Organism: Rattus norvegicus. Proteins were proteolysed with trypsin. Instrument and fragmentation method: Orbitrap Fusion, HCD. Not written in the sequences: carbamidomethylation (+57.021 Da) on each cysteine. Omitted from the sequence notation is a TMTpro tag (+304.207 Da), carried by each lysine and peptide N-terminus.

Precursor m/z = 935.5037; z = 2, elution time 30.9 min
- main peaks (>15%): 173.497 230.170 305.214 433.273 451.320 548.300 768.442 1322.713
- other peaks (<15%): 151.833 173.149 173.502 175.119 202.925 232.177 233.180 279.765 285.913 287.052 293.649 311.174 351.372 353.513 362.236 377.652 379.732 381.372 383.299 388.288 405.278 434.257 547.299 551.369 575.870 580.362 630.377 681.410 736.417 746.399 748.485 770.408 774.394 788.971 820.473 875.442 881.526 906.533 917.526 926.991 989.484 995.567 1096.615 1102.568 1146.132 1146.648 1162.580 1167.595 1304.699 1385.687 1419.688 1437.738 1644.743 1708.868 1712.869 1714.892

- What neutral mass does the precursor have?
  1868.993 Da, i.e. (m/z − 1.00728) × 2.

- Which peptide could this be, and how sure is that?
  QDPETNLSTEK
Probability: 99%
Competing matches: n/a

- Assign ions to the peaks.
  305.214 cleaved tag, 405.278 a1, 433.273 b1, 451.320 y1, 548.300 b2, 580.362 y2, 681.410 y3, 746.399 a4, 768.442 y4, 774.394 b4, 875.442 b5, 881.526 y5, 926.991 parent-NH3^2, 989.484 b6, 995.567 y6, 1096.615 y7, 1102.568 b7, 1304.699 y9-H2O, 1322.713 y9, 1419.688 b10, 1437.738 y10

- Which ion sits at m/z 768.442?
  The ion y4 gives the peak at m/z 768.442; it corresponds to the last 4 residues (STEK), charge 1+.

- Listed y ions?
  y1, y2, y3, y4, y5, y6, y7, y9 and y10.

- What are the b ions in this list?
  b1, b2, b4, b5, b6, b7 and b10.